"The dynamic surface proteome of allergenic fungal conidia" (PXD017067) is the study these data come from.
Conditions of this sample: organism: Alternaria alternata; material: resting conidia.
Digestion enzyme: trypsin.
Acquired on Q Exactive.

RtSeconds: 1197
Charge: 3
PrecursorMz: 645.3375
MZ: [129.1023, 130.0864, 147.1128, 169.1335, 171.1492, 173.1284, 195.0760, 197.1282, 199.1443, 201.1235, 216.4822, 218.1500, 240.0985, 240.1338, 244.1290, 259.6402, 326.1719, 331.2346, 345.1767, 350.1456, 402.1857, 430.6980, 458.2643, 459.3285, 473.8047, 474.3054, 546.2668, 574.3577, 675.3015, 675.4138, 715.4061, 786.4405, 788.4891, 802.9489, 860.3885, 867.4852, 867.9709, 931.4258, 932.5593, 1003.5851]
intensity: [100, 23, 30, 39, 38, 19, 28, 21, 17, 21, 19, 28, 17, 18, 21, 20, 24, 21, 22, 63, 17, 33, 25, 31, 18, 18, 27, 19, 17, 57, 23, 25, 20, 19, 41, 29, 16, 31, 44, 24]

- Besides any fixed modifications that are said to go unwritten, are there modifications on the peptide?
  No.

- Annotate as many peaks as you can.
  147.11  y1 +K
218.15  y2 +A
331.23  y3 +I
459.33  y4 +K
574.36  y5 +D
788.49  y7 +LT
1003.59  y10 +AGS
350.15  b3 +PDH
546.27  b5 +PV
402.19  b7^2 +EQ
860.39  b8 +G
430.70  b8^2
931.43  b9 +A
129.10  y1-H2O
130.09  y1-NH3
201.12  y2-NH3
458.26  y9-NH3^2
195.08  b2-H2O
169.13  internal PV-CO
197.13  internal PV
244.13  internal DK
326.17  internal PVE
345.18  internal TDK

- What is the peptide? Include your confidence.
  PDHPVEQGAAGSLTDKIAK, probability 0.99

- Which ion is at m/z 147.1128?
  That's y1 at m/z 147.1128, in other words the last residue (K), charge 1+.